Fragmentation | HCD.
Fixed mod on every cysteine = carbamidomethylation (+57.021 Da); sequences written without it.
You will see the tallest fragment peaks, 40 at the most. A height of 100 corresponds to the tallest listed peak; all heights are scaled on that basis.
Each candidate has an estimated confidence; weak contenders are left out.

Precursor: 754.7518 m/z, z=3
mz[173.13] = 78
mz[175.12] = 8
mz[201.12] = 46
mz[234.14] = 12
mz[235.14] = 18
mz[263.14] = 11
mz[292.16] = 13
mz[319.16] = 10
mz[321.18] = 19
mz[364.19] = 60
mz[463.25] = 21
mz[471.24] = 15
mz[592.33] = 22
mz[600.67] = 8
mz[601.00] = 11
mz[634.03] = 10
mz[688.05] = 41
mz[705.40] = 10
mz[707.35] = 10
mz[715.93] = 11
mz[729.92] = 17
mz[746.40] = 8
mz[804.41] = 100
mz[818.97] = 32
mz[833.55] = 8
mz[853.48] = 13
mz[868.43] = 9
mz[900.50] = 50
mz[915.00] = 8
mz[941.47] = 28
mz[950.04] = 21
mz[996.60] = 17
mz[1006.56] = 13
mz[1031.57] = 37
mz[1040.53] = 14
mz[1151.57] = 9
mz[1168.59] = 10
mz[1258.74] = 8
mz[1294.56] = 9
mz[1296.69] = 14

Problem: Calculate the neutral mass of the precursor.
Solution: The calculation (m/z − 1.00728) × 3 returns 2261.234 Da.

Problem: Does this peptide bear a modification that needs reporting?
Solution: No modification to report.

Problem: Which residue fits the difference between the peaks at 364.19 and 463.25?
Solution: The gap equals 99.06 and corresponds to valine (V), which has a residue mass of 99.07.

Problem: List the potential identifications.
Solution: SIYVYKVLKQVHPDTGISSK (99%)

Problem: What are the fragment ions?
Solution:
  173.13 a2
  201.12 b2
  234.14 y2
  235.14 int YV-28
  263.14 int YV
  292.16 int YK
  321.18 y3
  364.19 b3
  463.25 b4
  471.24 y9(2+)
  592.33 y6
  688.05 y18(3+)
  707.35 y7
  729.92 b12(2+)
  746.40 y14-17(2+)
  804.41 y8
  818.97 y15(2+)
  853.48 b7
  900.50 y16(2+)
  915.00 b16(2+)
  941.47 y9
  950.04 y17(2+)
  1031.57 y18(2+)
  1040.53 y10
  1151.57 y11-17
  1168.59 y11
  1296.69 y12